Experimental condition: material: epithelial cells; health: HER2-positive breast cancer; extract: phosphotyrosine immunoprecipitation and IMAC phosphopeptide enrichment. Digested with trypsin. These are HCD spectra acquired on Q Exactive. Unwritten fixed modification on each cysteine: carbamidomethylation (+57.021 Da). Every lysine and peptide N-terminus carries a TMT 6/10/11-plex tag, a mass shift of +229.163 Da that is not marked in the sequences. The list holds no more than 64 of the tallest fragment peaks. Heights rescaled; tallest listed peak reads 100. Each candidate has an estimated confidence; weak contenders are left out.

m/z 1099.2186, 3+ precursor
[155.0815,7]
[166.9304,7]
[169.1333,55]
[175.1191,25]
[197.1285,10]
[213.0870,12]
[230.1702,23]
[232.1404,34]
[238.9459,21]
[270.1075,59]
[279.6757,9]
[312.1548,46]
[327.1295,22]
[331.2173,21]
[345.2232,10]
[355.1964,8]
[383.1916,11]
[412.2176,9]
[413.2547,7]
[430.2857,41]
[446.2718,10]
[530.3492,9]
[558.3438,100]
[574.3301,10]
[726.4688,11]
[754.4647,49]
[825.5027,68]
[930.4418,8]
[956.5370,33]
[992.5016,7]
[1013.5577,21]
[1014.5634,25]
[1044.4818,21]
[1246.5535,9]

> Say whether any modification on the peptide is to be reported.
Yes, it is modified: phosphorylation on Y23.

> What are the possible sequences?
TVQPVAMGPDGLPVDASSVSNNY[Phospho]IQTLGR, very likely

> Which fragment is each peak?
y(1) at 175.1191 | y(2) at 232.1404 | y(3) at 345.2232 | y(4) at 446.2718 | y(5) at 574.3301 | y(7) at 930.4418 | y(8) at 1044.4818 | b(1) at 331.2173 | b(2) at 430.2857 | b(3) at 558.3438 | b(5) at 754.4647 | b(6) at 825.5027 | b(7) at 956.5370 | b(8) at 1013.5577 | a(3) at 530.3492 | a(5) at 726.4688 | GP internal at 155.0815 | PV-CO internal at 169.1333 | PV internal at 197.1285 | PD internal at 213.0870 | GPD internal at 270.1075 | PVD internal at 312.1548 | GPDG internal at 327.1295 | PDGL internal at 383.1916 | intact tag at 230.1702 | b(8)+i at 1014.5634

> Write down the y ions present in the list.
y1, y2, y3, y4, y5, y7 and y8.